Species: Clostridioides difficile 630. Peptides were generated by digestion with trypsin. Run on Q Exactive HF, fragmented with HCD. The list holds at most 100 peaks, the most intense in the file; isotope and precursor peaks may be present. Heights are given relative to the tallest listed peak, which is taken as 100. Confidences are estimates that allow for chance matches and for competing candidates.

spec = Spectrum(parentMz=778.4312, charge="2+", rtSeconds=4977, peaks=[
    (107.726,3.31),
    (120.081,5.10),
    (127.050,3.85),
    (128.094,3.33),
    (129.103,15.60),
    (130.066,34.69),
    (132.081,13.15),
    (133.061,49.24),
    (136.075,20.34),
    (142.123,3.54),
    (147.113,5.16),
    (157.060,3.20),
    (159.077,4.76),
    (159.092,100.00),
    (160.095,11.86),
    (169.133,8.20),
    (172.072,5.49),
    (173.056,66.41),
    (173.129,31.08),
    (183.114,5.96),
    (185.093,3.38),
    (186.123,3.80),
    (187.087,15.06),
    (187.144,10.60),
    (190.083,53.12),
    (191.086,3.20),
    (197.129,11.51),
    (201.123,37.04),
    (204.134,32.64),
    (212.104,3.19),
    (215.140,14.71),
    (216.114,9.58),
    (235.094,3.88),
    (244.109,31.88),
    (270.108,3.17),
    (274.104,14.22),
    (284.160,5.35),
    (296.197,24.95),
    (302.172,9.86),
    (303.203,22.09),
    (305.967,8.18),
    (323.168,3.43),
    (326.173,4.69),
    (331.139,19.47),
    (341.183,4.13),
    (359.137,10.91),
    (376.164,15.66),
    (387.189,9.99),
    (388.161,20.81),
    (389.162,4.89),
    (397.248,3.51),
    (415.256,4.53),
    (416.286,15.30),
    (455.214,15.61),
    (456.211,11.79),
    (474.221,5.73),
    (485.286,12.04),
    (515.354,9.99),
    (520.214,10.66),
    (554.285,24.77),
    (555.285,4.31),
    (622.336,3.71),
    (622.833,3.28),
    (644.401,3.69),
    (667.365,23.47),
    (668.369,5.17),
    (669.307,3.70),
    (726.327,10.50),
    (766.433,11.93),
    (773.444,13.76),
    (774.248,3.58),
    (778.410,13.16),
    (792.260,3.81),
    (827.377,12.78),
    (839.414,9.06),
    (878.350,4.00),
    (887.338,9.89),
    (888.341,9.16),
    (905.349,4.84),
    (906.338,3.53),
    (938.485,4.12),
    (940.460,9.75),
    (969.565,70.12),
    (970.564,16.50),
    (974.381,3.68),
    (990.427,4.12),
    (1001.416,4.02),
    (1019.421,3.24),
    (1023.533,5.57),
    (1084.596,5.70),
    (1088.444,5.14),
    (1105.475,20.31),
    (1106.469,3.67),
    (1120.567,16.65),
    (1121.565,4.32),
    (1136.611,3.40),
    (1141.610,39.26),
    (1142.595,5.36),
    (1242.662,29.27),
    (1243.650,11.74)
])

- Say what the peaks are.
  147.113 is y_1, 204.134 is y_2, 303.203 is y_3, 416.286 is y_4, 515.354 is y_5, 644.401 is y_6, 773.444 is y_7, 969.565 is y_9, 485.286 is y_9^2, 1084.596 is y_10, 1141.610 is y_11, 1242.662 is y_12, 201.123 is b_2, 415.256 is b_4, 129.103 is y_1-H2O, 186.123 is y_2-H2O, 183.114 is b_2-H2O, 296.197 is b_3-H2O, 397.248 is b_4-H2O, 173.129 is a_2, 270.108 is internal-GDP, 274.104 is internal-TGD, 284.160 is internal-SLT-H2O, 302.172 is internal-SLT, 326.173 is internal-PVE, 387.189 is internal-LTGD, 455.214 is internal-PVEE, 554.285 is internal-PVEEV, 667.365 is internal-PVEEVI, 555.285 is internal-PVEEV M+1, 668.369 is internal-PVEEVI M+1, 970.564 is y_9 M+1

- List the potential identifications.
  ISLTGDPVEEVIVGK (high, 99%)